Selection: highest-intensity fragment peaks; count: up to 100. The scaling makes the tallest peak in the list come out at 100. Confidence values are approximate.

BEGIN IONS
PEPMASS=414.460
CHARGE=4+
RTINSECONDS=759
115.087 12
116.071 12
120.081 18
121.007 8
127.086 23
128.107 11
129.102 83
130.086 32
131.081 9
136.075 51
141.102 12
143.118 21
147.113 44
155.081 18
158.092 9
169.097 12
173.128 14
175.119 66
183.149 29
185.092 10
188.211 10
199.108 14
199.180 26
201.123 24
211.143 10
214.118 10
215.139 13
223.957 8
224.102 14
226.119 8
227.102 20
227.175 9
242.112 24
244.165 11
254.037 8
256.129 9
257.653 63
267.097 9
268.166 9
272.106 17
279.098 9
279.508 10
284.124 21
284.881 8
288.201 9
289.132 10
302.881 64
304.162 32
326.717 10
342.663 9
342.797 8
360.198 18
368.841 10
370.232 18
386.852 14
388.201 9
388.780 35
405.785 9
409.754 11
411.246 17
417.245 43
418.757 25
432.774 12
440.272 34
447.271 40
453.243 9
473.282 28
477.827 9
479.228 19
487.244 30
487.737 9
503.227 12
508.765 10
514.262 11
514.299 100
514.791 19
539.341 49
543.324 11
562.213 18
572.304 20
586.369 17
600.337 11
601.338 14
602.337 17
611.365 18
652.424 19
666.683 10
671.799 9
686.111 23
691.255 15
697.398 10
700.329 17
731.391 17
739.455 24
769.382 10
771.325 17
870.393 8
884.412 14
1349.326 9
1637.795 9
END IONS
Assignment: [Delta:H(2)C(2)]-QEYDEAGPSIVHRK
Posterior probability: 0.90
Backbone bonds with an ion: 11 of 13
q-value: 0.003
Residues whose order the peaks leave open: Y3-D4, H12-R13
Annotated peaks:
127.086,a1
129.102,y1-H2O
130.086,y1-NH3
136.075,imm(Y)
147.113,y1
155.081,b1
224.102,int(GPS-H2O)
226.119,int(AGP)
242.112,int(GPS)
256.129,a2
267.097,b2-NH3
279.508,y7+++
284.124,b2
326.717,y5++
370.232,y6++
409.754,y7-H2O++
418.757,y7++
440.272,y3
447.271,y8++
539.341,y4
562.213,b4
652.424,y5
691.255,b5
739.455,y6

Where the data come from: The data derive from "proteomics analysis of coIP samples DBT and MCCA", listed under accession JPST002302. Sample species: Mus musculus. Experimental condition: treatment: IgG control pull-down. Enzymatic digestion was performed using trypsin. The spectra come from Q Exactive, and fragmentation was by HCD.